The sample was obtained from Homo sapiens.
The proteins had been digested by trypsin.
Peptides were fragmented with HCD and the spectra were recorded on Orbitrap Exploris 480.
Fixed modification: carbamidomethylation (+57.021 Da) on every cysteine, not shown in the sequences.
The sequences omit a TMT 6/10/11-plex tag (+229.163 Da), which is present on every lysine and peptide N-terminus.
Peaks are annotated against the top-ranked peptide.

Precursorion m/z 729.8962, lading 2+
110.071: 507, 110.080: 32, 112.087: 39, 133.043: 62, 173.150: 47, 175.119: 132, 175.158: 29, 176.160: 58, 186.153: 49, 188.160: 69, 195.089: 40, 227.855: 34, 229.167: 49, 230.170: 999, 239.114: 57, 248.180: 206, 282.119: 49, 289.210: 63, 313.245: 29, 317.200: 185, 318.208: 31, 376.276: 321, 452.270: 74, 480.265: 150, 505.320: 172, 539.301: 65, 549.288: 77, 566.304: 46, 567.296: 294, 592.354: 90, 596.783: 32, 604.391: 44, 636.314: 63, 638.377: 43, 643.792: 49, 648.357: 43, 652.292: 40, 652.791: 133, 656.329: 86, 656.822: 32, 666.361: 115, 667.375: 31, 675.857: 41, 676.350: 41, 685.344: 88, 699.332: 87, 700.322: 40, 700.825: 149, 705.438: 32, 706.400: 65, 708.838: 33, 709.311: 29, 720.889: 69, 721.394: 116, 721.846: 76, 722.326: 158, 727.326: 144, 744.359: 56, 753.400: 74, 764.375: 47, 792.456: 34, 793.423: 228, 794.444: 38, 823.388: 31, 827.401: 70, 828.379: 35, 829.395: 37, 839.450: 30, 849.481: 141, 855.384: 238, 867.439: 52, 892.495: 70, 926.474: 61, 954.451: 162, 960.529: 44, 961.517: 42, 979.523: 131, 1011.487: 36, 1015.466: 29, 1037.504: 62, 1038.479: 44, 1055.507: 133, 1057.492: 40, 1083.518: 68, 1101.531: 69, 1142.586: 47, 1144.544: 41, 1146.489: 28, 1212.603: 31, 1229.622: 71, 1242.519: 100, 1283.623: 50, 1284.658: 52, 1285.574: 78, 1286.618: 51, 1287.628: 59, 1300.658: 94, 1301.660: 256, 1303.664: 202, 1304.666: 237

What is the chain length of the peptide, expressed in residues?
The peptide is 9 residues long.

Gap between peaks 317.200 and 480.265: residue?
It works out to 163.065, which fits tyrosine (Y) (residue mass 163.063).

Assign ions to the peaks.
230.170 → whole tag
289.210 → a1+
317.200 → b1+
376.276 → y1+
452.270 → a2+
480.265 → b2+
505.320 → y2+
539.301 → a3+
549.288 → b3-H2O+
567.296 → b3+
592.354 → y3+
648.357 → b4-H2O+
666.361 → b4+
706.400 → y4+
720.889 → precursor-H2O++
721.394 → precursor-H2O++ iso1
753.400 → b5+
793.423 → y5+
839.450 → a6+
867.439 → b6+
892.495 → y6+
961.517 → y7-H2O+
979.523 → y7+
1083.518 → b8+
1142.586 → y8+

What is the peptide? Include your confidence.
{"SYSVSNSEK": 0.99}

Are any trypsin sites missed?
Missed sites: 0.